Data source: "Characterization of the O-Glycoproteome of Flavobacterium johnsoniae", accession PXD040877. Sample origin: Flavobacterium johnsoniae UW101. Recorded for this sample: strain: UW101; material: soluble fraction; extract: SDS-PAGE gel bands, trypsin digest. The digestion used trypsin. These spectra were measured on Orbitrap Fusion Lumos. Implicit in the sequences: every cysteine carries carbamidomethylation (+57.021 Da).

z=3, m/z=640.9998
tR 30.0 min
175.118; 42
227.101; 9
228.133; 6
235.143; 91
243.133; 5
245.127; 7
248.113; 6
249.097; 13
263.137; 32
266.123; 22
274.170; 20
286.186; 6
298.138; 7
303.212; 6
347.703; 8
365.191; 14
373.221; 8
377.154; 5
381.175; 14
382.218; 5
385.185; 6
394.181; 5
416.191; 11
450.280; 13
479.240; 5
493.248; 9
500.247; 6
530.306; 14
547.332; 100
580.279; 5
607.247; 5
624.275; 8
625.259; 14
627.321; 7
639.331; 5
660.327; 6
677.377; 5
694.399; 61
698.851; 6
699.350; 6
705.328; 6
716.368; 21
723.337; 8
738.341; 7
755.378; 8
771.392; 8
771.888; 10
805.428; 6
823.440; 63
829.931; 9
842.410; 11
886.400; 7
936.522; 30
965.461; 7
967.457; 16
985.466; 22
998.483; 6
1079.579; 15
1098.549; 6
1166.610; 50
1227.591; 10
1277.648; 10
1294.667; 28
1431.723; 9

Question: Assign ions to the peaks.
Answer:
| m/z | ion |
|---|---|
| 175.12 | y1 +R |
| 303.21 | y2 +K |
| 450.28 | y3 +F |
| 547.33 | y4 +P |
| 274.17 | y4 2+ |
| 694.40 | y5 +F |
| 347.70 | y5 2+ |
| 823.44 | y6 +E |
| 936.52 | y7 +I |
| 1079.58 | y8 +E[+14.0157] |
| 1166.61 | y9 +S |
| 1294.67 | y10 +Q |
| 1431.72 | y11 +H |
| 716.37 | y11 2+ |
| 829.93 | y13 2+ +VQ |
| 263.14 | b2 +YV |
| 627.32 | b5 +VQH |
| 755.38 | b6 +Q |
| 842.41 | b7 +S |
| 985.47 | b8 +E[+14.0157] |
| 1098.55 | b9 +I |
| 1227.59 | b10 +E |
| 286.19 | y2-NH3 |
| 530.31 | y4-NH3 |
| 677.38 | y5-NH3 |
| 805.43 | y6-H2O |
| 1277.65 | y10-NH3 |
| 639.33 | y10-NH3 2+ |
| 771.39 | y12-H2O 2+ |
| 771.89 | y12-NH3 2+ |
| 245.13 | b2-H2O |
| 967.46 | b8-H2O |
| 235.14 | a2 |
| 228.13 | internal VQ |
| 243.13 | internal IE |
| 266.12 | internal QH |
| 365.19 | internal VQH |
| 373.22 | internal PFK |
| 394.18 | internal QHQ |
| 493.25 | internal VQHQ |

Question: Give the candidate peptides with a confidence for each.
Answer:
  YVVQHQSE[+14.0157]IEFPFKR, fairly high